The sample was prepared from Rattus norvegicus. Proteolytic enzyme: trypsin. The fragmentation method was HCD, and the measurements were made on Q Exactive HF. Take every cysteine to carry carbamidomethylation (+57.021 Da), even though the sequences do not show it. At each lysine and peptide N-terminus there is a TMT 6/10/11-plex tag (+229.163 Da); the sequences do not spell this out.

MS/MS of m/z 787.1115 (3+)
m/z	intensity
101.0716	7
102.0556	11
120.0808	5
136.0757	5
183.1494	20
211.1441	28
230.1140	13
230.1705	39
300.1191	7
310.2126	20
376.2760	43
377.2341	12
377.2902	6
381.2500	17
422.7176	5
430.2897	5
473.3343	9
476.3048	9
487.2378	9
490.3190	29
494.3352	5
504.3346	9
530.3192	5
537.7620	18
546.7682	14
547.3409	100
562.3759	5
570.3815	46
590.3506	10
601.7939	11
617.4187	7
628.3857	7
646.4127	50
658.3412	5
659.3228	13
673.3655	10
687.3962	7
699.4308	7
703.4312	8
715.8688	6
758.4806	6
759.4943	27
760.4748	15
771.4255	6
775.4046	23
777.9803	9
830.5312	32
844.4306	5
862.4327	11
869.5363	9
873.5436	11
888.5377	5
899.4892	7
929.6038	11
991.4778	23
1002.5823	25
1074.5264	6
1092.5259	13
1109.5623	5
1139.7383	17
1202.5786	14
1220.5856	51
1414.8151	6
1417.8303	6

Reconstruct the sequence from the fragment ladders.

Precursor: m/z 787.1115; charge: 3+; neutral mass: 2358.313 Da.

y ions, from the C-terminus, starting at water plus a proton (19.018):
y1 376.2760: +357.2582 = K(+229.16)
y2 490.3190: +114.0430 = N
y3 547.3409: +57.0219 = G
y4 646.4127: +99.0718 = V
y5 759.4943: +113.0816 = L/I
y6 830.5312: +71.0369 = A
y7 929.6038: +99.0726 = V
y9 1139.7383: +210.1345 = possibly L/I + P (order not shown)
Delta mass, final y ion to intact peptide (MH+): 1219.58 = an unresolved gap

b series, read from the N-terminus, starting from a proton (1.007):
b2 430.2897: +429.2824 = possibly L/I + S, or T + V, after taking off the terminal +229.16 (order not shown)
b ion 775.4046: +345.1149 = an unresolved gap
b ion 862.4327: +87.0281 = S
b ion 991.4778: +129.0451 = E
b ion 1092.5259: +101.0481 = T
b ion 1220.5856: +128.0597 = Q

Partial sequence: (429.2824 Da)(345.1149 Da)SETQ(210.1345 Da)VALVGNK. Mass does not tell L from I, so L stands for either.

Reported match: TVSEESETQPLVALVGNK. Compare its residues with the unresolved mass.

(tmt)-TV weighs 429.279, for the gap of 429.2824.
SEE weighs 345.117, for the gap of 345.1149.
PL weighs 210.137, for the gap of 210.1345.
Its calculated mass is 2358.305 Da, and the precursor gives 2358.313.

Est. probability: 0.99
Assignments:
101.07 imm(Q)
102.06 imm(E)
183.15 int(PL-CO)
211.14 int(PL)
230.11 int(TQ)
230.17 tag ion
310.21 int(PLV)
376.28 y1
381.25 int(PLVA)
430.29 b2
490.32 y2
494.34 int(PLVAL)
530.32 y3-NH3
547.34 y3
646.41 y4
759.49 y5
775.40 b5
830.53 y6
844.43 b6-H2O
862.43 b6
929.60 y7
991.48 b7
1074.53 b8-H2O
1092.53 b8
1139.74 y9
1202.58 b9-H2O
1220.59 b9
Looks chimeric with: FVNLGIEPPK, 2+, precursor 786.48. Ions: b2 476.30, y3 570.38, b3 590.35, b4 703.43, y6 869.54, b6 873.54, b7 1002.58